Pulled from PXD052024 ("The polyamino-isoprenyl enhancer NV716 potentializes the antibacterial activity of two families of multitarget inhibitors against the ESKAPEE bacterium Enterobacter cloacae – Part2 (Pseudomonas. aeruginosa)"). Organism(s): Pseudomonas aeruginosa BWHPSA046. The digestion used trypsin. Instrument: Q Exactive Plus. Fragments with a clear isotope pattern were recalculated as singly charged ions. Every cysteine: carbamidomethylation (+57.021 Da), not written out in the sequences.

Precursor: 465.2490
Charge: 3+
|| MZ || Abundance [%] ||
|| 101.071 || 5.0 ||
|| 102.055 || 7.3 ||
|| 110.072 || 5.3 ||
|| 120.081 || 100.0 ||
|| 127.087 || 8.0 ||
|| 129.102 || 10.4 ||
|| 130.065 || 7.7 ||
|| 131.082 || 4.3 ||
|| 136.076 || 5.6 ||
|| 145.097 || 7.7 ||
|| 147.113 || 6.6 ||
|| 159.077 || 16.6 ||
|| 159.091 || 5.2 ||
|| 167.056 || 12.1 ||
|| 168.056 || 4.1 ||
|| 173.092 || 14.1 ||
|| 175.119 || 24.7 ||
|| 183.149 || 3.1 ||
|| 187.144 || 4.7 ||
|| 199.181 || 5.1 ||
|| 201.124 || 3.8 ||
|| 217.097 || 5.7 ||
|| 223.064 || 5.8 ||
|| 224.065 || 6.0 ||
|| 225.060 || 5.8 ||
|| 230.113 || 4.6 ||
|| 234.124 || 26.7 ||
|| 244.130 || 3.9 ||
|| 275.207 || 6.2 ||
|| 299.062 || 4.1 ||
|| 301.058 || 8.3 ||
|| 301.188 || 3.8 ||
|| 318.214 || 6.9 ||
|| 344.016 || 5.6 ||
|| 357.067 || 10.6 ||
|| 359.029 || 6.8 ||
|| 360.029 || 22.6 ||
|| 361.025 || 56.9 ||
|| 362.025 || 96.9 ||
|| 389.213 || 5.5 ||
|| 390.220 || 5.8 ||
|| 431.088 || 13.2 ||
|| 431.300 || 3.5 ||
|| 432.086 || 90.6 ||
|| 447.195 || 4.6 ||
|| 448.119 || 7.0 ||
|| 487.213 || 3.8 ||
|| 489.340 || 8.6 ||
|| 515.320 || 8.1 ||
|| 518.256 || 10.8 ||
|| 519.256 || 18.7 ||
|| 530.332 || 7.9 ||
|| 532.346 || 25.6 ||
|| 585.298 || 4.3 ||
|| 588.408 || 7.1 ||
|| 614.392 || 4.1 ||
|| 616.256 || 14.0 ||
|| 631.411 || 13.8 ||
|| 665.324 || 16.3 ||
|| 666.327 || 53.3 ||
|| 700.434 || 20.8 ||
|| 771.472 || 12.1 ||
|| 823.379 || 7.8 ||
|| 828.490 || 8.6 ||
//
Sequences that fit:
  TAAENEFVTLK[Carbamyl]K 0.75
  something unlisted 0.25
Precursor neutral mass: 1392.725 Da
Fragment matches:
E immonium: 102.055
F immonium: 120.081
y1-H2O: 129.102
a2: 145.097
y1: 147.113
b2: 173.092
b3: 244.130
y2-NH3: 301.188
y2: 318.214
y3: 431.300
b5: 487.213
y4-NH3: 515.320
y4: 532.346
y5-NH3: 614.392
b6: 616.256
y5: 631.411